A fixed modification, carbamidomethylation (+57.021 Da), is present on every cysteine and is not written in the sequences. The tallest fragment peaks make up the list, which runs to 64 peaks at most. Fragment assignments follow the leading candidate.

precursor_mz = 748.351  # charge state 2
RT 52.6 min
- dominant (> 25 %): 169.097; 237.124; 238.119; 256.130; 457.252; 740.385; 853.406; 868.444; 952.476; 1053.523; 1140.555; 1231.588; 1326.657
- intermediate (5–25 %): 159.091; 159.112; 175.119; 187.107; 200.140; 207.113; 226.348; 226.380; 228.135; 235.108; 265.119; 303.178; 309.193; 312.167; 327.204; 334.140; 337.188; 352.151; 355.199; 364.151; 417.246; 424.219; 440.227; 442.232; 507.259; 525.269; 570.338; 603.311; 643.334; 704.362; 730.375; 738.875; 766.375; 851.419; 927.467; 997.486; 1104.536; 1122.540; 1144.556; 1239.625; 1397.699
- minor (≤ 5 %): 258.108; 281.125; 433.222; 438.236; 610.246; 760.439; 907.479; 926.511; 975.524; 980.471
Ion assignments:
175.119 y1 +R
457.252 y4 +PNA
643.334 y5 +W
740.385 y6 +P
868.444 y7 +Q
997.486 y8 +E
1144.556 y9 +F
1231.588 y10 +S
265.119 b2 +TY
352.151 b3 +S
440.227 y4-NH3
851.419 y7-NH3
334.140 b3-H2O
610.246 b5-H2O
237.124 a2
364.151 int(SFE)
159.091 Imm-W
Peptide matches:
  TYSFEQPWPNAR 99%
Calculated mass: 1494.6892 Da; Backbone bonds with an ion: 8 of 11; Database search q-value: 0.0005; Source protein: Partitioning defective 3 homolog (PARD3, Q8TEW0); Protein positions: 1176-1187; Organism: Homo sapiens; Neutral mass: 1494.687 Da

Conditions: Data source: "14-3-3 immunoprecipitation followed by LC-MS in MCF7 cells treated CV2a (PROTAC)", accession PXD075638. Sample origin: Homo sapiens. Experimental condition: strain: MCF7; material: cells; extract: pan-14-3-3 immunoprecipitation. Enzyme: trypsin. Instrument: Orbitrap Exploris 480, HCD.